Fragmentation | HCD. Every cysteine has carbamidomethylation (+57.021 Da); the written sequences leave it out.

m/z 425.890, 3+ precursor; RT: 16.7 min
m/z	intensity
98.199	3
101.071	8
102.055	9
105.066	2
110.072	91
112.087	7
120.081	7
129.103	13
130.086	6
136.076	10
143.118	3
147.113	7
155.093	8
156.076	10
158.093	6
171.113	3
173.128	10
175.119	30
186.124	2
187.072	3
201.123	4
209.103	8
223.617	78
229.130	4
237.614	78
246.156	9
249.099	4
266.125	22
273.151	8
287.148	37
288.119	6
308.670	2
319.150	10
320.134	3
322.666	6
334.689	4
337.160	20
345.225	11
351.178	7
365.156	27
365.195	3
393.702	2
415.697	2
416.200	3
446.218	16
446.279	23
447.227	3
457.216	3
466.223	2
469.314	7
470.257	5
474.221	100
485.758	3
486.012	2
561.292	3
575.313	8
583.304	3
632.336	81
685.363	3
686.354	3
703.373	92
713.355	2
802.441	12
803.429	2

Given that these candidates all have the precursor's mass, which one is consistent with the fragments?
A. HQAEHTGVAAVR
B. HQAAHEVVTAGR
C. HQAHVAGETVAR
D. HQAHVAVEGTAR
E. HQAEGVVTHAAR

Select C (HQAHVAGETVAR).

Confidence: 99%
Assignments:
474.221,b4
703.373,y7
110.072,imm. H
632.336,y6
237.614,b4++
287.148,b5++
175.119,y1
266.125,b2
337.160,b3
802.441,y8
345.225,y3
319.150,b3-H2O
173.128,int. TV-CO
102.055,imm. E
246.156,y2
101.071,imm. Q
575.313,y5
209.103,int. AH
351.178,b7++
112.087,imm. R-NH3
322.666,b6++
158.093,y1-NH3
288.119,int. GET
470.257,y9++
201.123,int. TV
249.099,b2-NH3
229.130,y2-NH3
187.072,int. GE
457.216,b9-H2O++
685.363,y7-H2O
171.113,int. VA
143.118,int. VA-CO
365.195,int. HVAG
320.134,b3-NH3
561.292,y11-NH3++
415.697,b8++
466.223,b9++